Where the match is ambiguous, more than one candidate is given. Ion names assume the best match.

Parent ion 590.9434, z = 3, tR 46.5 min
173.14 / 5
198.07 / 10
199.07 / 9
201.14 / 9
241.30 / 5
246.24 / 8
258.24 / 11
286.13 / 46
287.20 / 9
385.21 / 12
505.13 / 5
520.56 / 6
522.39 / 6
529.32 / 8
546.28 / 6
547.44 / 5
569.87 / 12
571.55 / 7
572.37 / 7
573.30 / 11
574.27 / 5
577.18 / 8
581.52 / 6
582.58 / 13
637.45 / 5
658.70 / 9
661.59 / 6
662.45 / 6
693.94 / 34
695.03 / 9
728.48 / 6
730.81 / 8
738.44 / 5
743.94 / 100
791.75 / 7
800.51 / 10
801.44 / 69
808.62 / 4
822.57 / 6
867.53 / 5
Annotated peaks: y2 (246.24); y4 (522.39); y5 (637.45); y6 (800.51); y8^2+ (529.32); y10^2+ (658.70); y11^2+ (693.94); b2 (286.13); b3 (385.21); a2 (258.24)
Plausible peptides:
1. (cam)-IDVAEEEKYDM(ox)EVK - 55%
2. ID(cam)VAEEEKYDM(ox)EVK - 15%
3. none of these - 30%
Positional isomers that this scan does not fully resolve.
Measured neutral mass: 1769.808 Da

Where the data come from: Taxonomy: Mus musculus. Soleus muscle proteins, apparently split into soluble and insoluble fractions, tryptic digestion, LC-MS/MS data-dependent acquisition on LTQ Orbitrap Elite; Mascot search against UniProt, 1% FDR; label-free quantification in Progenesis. The digestion used trypsin. Recorded with CID fragmentation (instrument: LTQ Orbitrap Elite). Expect fragment mass errors of up to 0.5 m/z.